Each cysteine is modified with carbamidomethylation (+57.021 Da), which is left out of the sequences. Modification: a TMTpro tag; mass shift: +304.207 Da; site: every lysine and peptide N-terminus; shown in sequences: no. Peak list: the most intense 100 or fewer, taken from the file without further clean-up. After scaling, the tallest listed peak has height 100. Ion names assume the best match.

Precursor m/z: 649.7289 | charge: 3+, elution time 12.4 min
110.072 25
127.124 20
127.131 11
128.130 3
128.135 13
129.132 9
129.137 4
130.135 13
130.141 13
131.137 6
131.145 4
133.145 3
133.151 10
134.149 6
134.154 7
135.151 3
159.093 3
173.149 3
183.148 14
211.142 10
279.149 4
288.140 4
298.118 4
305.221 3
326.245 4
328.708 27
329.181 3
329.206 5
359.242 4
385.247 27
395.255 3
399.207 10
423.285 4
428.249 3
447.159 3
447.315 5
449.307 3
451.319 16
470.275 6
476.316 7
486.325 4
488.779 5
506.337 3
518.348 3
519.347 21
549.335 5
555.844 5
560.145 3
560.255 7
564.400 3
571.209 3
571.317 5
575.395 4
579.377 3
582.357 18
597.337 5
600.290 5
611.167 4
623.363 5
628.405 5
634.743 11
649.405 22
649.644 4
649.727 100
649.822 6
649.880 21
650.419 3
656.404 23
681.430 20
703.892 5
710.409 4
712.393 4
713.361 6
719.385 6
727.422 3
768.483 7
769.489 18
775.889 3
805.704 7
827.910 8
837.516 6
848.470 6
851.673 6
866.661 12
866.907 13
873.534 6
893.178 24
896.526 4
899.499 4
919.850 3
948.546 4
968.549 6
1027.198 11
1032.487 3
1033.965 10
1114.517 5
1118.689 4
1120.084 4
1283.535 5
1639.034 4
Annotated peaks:
* 451.319 = y1 +K
* 582.357 = y2 +M
* 681.430 = y3 +V
* 837.516 = y5 +GV
* 968.549 = y6 +M
* 519.347 = b2 +TL
* 656.404 = b3 +H
* 328.708 = b3++
* 769.489 = b4 +L
* 385.247 = b4++
* 555.844 = b7++ +PIM
* 628.405 = a3
* 649.727 = prec+++
* 399.207 = int. PIMG
* 110.072 = imm H
* 127.124 = tag reporter
* 127.131 = tag reporter
* 128.130 = tag reporter
* 128.135 = tag reporter
* 129.132 = tag reporter
* 129.137 = tag reporter
* 130.135 = tag reporter
* 130.141 = tag reporter
* 131.137 = tag reporter
* 131.145 = tag reporter
* 133.145 = tag reporter
* 133.151 = tag reporter
* 134.149 = tag reporter
* 134.154 = tag reporter
* 135.151 = tag reporter
Proposed peptides: {"TLHLPIMGVVMK": "very high"}
Theoretical neutral mass: 1946.1706 Da; Precursor error: -3.0 ppm; Intensity explained: 53%; Precursor neutral mass: 1946.165 Da

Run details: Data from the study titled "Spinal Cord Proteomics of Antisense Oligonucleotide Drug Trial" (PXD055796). In terms of species, the sample is from Homo sapiens. Recorded for this sample: run type: fraction series; material: spinal cord tissue; extract: high-pH reversed-phase peptide fraction; fraction: 57. The sample was digested using trypsin. Which instrument and fragmentation? Orbitrap Astral and HCD.